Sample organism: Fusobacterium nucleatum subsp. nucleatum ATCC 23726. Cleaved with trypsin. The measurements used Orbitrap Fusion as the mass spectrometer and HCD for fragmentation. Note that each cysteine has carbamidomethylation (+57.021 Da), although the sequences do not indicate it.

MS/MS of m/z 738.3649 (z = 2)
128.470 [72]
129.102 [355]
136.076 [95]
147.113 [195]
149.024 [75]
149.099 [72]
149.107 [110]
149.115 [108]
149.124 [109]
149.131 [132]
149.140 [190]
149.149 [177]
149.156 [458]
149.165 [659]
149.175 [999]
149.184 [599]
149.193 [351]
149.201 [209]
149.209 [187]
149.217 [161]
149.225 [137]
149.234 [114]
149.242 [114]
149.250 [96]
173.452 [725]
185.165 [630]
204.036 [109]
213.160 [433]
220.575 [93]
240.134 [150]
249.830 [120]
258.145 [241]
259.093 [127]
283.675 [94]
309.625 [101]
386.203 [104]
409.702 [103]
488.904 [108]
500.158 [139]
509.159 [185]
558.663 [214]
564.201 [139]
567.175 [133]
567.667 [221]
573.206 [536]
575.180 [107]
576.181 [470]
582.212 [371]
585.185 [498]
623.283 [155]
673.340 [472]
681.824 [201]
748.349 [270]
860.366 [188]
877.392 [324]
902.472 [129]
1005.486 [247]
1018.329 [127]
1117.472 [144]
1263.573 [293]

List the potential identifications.
IVEEKETNEEQK
Probability: 99%

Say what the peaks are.
129.102 y1-H2O, 147.113 y1, 185.165 a2, 213.160 b2, 258.145 y2-NH3, 386.203 y3-H2O, 623.283 y10-H2O++, 681.824 y11++, 748.349 y6, 860.366 y7-NH3, 877.392 y7, 1005.486 y8, 1263.573 y10

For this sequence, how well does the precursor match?
Error in ppm: +0.1 (calculated m/z 738.3648).

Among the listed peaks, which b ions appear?
b2.

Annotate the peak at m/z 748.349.
Assignment for m/z 748.349: y6, i.e. the last 6 residues (TNEEQK), charge 1+.

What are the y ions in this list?
y1, y6, y7, y8, y10 and y11.